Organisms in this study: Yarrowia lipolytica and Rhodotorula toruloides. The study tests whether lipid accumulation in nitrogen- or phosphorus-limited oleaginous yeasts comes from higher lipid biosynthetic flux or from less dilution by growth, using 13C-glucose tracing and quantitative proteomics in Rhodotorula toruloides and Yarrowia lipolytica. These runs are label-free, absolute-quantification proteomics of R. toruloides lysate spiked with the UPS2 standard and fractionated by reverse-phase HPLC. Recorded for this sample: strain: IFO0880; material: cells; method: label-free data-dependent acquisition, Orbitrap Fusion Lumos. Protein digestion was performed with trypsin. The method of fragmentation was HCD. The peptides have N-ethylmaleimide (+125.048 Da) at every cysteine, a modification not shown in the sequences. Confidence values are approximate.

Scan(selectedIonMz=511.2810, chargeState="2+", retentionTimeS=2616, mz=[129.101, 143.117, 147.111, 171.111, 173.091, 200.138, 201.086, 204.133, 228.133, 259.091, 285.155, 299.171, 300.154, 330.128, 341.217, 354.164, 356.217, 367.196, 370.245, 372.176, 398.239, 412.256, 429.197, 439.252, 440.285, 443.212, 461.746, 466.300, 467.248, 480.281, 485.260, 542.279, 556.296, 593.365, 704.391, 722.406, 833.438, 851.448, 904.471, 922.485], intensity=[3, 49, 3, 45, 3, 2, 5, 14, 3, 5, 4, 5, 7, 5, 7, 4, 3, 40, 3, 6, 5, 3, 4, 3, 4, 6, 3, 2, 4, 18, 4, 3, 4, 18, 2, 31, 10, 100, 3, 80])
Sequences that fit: {"VAEELIYGK": "confident, 99%"}
Chemical formula: C47H76N10O15 | Matched intensity: 91% | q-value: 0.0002
Annotation: 129.101 (y1-H2O), 143.117 (a2), 147.111 (y1), 171.111 (b2), 173.091 (AE-CO internal), 201.086 (AE internal), 204.133 (y2), 259.091 (EE internal), 300.154 (b3), 330.128 (AEE internal), 354.164 (EEL-H2O internal), 356.217 (ELI internal), 367.196 (y3), 372.176 (EEL internal), 429.197 (b4), 443.212 (AEEL internal), 461.746 (y8(2+)), 480.281 (y4), 485.260 (EELI internal), 542.279 (b5), 593.365 (y5), 704.391 (y6-H2O), 722.406 (y6), 833.438 (y7-H2O), 851.448 (y7), 904.471 (y8-H2O), 922.485 (y8)